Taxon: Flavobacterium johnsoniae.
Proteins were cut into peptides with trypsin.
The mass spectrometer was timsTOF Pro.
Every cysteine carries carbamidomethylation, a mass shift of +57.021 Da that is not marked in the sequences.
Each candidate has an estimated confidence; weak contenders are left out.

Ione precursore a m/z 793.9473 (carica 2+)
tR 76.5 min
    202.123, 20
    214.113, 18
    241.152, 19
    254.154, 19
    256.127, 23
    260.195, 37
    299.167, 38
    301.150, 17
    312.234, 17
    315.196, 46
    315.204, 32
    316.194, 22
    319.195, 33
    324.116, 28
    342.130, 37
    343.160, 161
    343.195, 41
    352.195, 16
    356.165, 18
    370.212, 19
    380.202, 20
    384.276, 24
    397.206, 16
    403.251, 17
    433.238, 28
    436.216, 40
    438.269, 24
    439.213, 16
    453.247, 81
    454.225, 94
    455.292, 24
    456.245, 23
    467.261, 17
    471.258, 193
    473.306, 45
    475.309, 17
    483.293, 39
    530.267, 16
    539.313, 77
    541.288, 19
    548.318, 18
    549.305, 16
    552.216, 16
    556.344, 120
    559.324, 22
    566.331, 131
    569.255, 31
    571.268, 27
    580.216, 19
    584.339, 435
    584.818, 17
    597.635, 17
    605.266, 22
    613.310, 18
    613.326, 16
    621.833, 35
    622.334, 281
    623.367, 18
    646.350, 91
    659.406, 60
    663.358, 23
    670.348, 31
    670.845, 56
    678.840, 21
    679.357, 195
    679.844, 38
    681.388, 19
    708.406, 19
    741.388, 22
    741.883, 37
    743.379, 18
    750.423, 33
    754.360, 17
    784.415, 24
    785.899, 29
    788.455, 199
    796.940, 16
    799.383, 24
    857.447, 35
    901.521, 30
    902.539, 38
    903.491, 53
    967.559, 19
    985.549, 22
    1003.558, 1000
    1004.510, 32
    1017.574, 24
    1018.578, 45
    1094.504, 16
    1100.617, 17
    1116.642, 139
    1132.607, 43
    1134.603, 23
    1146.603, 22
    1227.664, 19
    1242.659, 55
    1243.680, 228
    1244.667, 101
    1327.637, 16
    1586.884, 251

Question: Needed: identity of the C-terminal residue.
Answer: Residue: lysine (K).

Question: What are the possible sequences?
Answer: TAGLQIPLFGGVNTAK (0.99)

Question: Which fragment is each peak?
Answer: 1003.558: y10, 584.339: b6, 1586.884: prec, 471.258: b5, 1116.642: y11, 566.331: b6-H2O, 556.344: a6, 454.225: b5-NH3, 646.350: y7, 453.247: b5-H2O, 343.195: b4, 319.195: y3, 315.204: a4, 433.238: y4, 985.549: y10-H2O, 681.388: b7, 1227.664: y12-NH3, 397.206: y8^2

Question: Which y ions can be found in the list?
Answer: y3, y4, y7, y8, y10 and y11.

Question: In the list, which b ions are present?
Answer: b4, b5, b6 and b7.

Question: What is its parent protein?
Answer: Outer membrane protein TolC (SAMN05444388_104238, A0A1M5MND3), residues 289 to 304.

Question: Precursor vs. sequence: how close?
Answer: Computed m/z 793.9487, giving -1.7 ppm error.